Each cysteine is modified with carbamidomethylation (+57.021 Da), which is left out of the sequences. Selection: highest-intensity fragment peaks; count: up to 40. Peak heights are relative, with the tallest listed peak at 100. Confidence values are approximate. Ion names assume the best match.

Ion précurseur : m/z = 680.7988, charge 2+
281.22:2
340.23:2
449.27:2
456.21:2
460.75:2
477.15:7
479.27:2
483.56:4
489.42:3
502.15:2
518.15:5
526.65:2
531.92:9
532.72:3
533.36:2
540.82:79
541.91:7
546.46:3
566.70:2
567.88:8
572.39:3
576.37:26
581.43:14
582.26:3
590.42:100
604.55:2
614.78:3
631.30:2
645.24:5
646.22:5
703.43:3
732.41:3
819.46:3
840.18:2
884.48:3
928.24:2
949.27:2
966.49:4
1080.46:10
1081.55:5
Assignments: 281.22 = y2+; 340.23 = b3+; 449.27 = a4+; 477.15 = b4+; 531.92 = b10-H2O++; 540.82 = b10++; 546.46 = a5+; 581.43 = b11-H2O++; 590.42 = b11++; 645.24 = b6+; 732.41 = b7+; 819.46 = b8+; 884.48 = y8+; 966.49 = b9+; 1080.46 = b10+; 1081.55 = b10+ isotope
Assignment: DSHHPASSFNVY [near certain]
Modified residues: none
Error: -1.0 ppm
Bonds covered: 8 of 11
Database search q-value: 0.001

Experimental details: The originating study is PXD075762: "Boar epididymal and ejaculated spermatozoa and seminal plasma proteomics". The origin of the sample is Sus scrofa domesticus. Sample conditions: strain: Pietrain; material: ejaculated spermatozoa; health: mature fertile; fraction: gel band 17; extract: SDS extraction, SDS-PAGE in-gel tryptic digest. The peptides result from digestion with trypsin. Spectra were acquired by CID fragmentation; the instrument was LTQ Orbitrap Velos. The fragment scans are low resolution (about ±0.5 m/z).